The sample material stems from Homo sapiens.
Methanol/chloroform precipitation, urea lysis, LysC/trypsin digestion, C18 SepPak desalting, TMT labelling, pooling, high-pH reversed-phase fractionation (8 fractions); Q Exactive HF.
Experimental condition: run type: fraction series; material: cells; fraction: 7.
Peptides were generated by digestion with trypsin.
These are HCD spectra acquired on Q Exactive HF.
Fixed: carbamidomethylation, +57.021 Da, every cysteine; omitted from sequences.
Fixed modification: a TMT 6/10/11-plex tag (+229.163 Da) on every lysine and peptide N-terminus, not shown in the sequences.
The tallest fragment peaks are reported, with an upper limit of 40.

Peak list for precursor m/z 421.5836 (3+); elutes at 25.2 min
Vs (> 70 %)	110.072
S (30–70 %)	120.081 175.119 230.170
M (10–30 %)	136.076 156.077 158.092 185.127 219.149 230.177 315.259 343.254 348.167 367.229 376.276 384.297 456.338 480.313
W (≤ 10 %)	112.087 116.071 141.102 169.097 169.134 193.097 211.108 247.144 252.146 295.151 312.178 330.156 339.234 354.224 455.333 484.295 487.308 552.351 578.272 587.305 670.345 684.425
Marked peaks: {"y1+": 175.119, "y2+": 312.178, "y6+": 670.345, "b1+": 343.254, "b2+": 456.338, "b5++": 354.224, "y1-NH3+": 158.092, "y2-NH3+": 295.151, "a1+": 315.259, "H immonium": 110.072, "R-NH3 immonium": 112.087, "tag ion": 230.170}
Putative peptide: ILHGGMIHR (confidence 99%)
PTMs: only the fixed ones; Formula: C53[13C]4H96N17[15N]O12S; Bond coverage: 6 of 8; Protein: 55 kDa erythrocyte membrane protein (MPP1, Q00013); Residues: 99-107; Protein's organism: Homo sapiens; Observed mass: 1261.729 Da